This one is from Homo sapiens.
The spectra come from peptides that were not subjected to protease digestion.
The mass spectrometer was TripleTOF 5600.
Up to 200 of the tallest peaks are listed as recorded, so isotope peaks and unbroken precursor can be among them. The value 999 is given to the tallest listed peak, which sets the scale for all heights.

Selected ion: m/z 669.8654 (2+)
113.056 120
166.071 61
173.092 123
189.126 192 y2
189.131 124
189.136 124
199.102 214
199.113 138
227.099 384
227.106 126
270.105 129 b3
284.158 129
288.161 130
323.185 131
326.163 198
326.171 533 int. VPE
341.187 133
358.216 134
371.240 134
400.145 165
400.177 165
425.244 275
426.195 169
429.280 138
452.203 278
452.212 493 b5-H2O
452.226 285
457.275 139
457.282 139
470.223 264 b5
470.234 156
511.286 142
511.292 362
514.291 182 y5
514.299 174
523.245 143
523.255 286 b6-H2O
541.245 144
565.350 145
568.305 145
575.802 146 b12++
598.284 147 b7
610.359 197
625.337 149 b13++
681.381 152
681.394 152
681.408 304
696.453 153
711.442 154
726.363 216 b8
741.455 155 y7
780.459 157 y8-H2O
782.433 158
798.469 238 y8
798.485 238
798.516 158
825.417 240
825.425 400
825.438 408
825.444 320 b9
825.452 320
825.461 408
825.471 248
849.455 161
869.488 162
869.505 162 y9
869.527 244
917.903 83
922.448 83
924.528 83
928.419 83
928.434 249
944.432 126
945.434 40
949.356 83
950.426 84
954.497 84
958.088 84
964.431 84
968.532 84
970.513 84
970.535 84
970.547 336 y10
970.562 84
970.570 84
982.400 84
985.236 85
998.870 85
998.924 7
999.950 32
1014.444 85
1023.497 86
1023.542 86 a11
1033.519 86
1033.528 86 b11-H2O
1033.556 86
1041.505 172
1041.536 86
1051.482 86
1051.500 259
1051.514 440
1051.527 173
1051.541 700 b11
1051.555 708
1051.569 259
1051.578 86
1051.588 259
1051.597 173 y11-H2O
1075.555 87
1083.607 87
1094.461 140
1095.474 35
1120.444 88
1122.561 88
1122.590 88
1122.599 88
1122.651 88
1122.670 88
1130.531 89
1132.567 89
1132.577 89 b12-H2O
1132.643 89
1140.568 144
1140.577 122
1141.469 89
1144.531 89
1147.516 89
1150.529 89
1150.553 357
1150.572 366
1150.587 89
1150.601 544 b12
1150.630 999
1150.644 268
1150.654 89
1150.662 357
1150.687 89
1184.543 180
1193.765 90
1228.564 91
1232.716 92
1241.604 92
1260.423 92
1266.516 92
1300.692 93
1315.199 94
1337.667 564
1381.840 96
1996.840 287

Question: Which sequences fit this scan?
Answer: [Gln->pyro-Glu]-QASVTAGKVPEVVA - 0.99

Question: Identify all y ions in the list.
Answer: y2, y5, y7, y8, y9 and y10.

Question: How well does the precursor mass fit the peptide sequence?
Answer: The m/z should be 669.8668 in theory, so the error is -2.1 ppm.

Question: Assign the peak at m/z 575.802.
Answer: The signal at m/z 575.802 is annotated b12++: the first 12 residues (QASVTAGKVPEV), charge 2+.

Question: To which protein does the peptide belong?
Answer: TNFAIP3-interacting protein 1 (TNIP1, Q15025), residues 282 to 295.